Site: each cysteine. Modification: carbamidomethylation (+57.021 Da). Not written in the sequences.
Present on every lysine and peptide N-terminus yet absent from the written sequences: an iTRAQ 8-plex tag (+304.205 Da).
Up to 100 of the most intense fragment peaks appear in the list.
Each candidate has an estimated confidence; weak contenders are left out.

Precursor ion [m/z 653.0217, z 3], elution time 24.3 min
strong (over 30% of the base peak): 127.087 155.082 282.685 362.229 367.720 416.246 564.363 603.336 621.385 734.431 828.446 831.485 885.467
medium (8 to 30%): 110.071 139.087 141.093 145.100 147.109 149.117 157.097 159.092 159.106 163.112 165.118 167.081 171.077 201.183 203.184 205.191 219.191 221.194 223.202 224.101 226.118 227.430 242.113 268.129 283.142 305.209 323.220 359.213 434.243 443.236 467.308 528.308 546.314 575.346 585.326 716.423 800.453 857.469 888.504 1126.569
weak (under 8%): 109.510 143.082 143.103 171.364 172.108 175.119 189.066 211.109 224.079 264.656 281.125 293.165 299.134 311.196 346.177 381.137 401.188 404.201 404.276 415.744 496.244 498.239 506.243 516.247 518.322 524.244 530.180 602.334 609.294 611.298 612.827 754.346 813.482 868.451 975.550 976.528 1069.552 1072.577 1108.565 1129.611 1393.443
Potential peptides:
1. GPSGPQGPSGPP(+15.99)GP(+15.99)K (prob. 90%)
Mods: oxidation on P12 and oxidation on P14 | Precursor mass error: -4.8 ppm | Explained intensity: 66% | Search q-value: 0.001 | Observed mass: 1956.043 Da | Order not fixed by the main ion series: P2-S3, P5-Q6, P8-S9, P14-K15
Fragment assignments:
734.431 → y4
416.246 → y5++
362.229 → b1
603.336 → b4
127.087 → internal GP-CO
367.720 → y4++
564.363 → y2
155.082 → internal GP
885.467 → b7
828.446 → b6
621.385 → y3
831.485 → y5
282.685 → y2++
224.101 → internal PSG-H2O
585.326 → b4-H2O
305.209 → cleaved tag
546.314 → b3
226.118 → internal PQ
716.423 → y4-H2O
171.077 → internal P(+15.99)G
800.453 → a6
528.308 → b3-H2O
888.504 → y6
242.113 → internal PSG
268.129 → internal GPP(+15.99)
1126.569 → b10
575.346 → a4
857.469 → a7
143.082 → internal P(+15.99)G-CO
311.196 → y3++
211.109 → internal PP(+15.99)
1108.565 → b10-H2O
524.244 → internal PSGPQG
299.134 → internal GPSG
518.322 → a3
1129.611 → y9
868.451 → b7-NH3
1072.577 → y8
1069.552 → b9

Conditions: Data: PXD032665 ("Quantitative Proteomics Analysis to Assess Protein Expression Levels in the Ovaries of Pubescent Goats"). Source species: Capra hircus. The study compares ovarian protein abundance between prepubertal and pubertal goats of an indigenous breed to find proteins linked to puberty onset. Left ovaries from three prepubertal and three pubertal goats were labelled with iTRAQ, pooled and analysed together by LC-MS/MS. Conditions of this sample: strain: Anhui white goat; material: ovary; itraq mix: prepubertal and pubertal ovaries. Protein digestion was performed with trypsin. Mass spectrometer used: Q Exactive HF.